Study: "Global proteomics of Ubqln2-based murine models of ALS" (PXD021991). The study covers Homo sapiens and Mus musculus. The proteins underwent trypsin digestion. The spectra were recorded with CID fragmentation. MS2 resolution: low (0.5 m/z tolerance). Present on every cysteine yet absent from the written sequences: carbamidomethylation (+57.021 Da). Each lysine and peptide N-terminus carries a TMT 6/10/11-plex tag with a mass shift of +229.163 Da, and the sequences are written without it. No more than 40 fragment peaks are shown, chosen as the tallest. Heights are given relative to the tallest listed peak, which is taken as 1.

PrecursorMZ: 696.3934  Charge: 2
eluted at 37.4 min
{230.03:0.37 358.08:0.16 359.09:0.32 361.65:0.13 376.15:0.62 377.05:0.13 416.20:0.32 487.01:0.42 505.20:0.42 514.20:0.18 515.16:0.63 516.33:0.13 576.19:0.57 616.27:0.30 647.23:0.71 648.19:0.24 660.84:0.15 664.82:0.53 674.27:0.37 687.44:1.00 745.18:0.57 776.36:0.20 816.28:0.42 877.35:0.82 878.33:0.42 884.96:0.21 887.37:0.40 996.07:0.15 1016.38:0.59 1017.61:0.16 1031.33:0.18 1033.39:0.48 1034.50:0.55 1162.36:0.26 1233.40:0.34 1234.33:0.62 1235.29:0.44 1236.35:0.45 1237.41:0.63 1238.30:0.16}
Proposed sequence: Q[Deamidated]GVTEAAEK
Conf.: 95%
Could also be: none
Modified residues: deamidation on Q1; Monoisotopic mass: 1390.7710 Da; Order not shown by the fragments: none
Peak labels: y1-H2O at 358.08, b1 at 359.09, y1 at 376.15, y1 iso1 at 377.05, b2 at 416.20, y2 at 505.20, b3 at 515.16, b3 iso1 at 516.33, y3 at 576.19, b4 at 616.27, y4 at 647.23, y4 iso1 at 648.19, p-H2O^2+ at 687.44, b5 at 745.18, y5 at 776.36, b6 at 816.28, y6 at 877.35, y6 iso1 at 878.33, b7 at 887.37, b8 at 1016.38, y8 at 1033.39